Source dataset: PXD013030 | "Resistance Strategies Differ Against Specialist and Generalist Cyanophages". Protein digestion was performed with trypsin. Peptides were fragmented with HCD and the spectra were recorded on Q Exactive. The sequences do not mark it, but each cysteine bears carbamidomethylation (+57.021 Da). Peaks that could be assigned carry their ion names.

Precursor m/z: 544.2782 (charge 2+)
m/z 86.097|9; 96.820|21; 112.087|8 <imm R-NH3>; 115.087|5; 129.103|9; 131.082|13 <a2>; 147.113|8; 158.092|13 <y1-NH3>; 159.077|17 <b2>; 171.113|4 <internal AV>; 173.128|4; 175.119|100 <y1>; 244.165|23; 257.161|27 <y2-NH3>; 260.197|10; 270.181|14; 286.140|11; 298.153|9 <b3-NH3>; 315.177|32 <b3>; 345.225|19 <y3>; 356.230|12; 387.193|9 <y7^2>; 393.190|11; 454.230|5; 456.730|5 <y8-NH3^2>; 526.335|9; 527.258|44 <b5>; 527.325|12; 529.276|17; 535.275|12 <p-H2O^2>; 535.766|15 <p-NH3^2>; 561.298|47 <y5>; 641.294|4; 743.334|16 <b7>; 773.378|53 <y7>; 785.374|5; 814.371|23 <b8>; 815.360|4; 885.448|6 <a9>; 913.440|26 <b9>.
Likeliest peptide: SARPDSEAVR
How sure: 99%
Mods: none | Formula: C43H74N16O17 | Mass error: +0.1 ppm | Backbone bonds with an ion: 6 of 9 | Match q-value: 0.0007 | Measured neutral mass: 1086.542 Da | Stretches of unproven order: S1-A2, P4-D5, S6-E7